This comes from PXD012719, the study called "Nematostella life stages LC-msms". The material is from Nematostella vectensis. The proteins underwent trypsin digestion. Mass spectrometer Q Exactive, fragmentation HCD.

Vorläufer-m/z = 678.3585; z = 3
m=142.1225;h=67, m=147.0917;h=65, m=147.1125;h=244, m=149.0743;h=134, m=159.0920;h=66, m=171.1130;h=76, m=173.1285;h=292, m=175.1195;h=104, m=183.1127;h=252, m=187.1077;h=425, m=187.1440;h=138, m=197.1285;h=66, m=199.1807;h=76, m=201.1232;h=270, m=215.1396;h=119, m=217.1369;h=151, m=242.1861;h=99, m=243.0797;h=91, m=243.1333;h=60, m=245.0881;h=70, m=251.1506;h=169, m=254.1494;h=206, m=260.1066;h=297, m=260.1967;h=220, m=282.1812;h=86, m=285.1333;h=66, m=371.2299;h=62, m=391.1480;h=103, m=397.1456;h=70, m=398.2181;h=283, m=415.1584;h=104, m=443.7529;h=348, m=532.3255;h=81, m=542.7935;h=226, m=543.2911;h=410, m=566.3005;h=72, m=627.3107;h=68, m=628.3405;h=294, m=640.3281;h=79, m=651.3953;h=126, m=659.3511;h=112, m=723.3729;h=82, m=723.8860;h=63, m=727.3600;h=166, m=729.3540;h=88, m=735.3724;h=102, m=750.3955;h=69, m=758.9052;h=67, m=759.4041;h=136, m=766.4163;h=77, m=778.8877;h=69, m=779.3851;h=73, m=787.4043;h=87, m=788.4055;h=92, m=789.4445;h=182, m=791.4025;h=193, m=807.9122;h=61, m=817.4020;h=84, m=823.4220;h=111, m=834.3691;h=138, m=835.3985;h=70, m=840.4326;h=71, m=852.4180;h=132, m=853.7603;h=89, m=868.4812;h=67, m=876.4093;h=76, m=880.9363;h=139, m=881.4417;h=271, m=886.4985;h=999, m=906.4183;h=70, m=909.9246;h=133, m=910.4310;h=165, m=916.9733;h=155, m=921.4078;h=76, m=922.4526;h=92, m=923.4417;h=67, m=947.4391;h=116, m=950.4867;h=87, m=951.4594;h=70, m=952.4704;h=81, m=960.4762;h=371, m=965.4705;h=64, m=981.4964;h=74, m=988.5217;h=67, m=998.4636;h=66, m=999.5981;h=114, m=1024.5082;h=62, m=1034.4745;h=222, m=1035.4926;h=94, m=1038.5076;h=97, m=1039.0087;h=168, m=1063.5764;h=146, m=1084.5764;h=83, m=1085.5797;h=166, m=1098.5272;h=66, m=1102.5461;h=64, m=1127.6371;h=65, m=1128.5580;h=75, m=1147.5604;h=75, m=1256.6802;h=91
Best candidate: ISAFDDKEQLPSQNSLIK
Certainty: secure
Modifications: none
Molecular formula: C89H145N23O31
Error: +2.9 ppm
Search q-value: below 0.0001
Species: Nematostella vectensis
Precursor neutral mass: 2032.054 Da
Order taken from the database: A3-F4, D5-K7, S12-S15
Labelled peaks:
m/z 147.1125: y1
m/z 260.1967: y2
m/z 187.1440: y3(2+)
m/z 789.4445: y7
m/z 886.4985: y8
m/z 443.7529: y8(2+)
m/z 1127.6371: y10
m/z 1256.6802: y11
m/z 807.9122: y14(2+)
m/z 916.9733: y16(2+)
m/z 960.4762: y17(2+)
m/z 201.1232: b2
m/z 906.4183: b8
m/z 1034.4745: b9
m/z 1147.5604: b10
m/z 242.1861: y2-H2O
m/z 868.4812: y8-H2O
m/z 183.1127: b2-H2O
m/z 254.1494: b3-H2O
m/z 173.1285: a2
m/z 627.3107: internal PSQNSL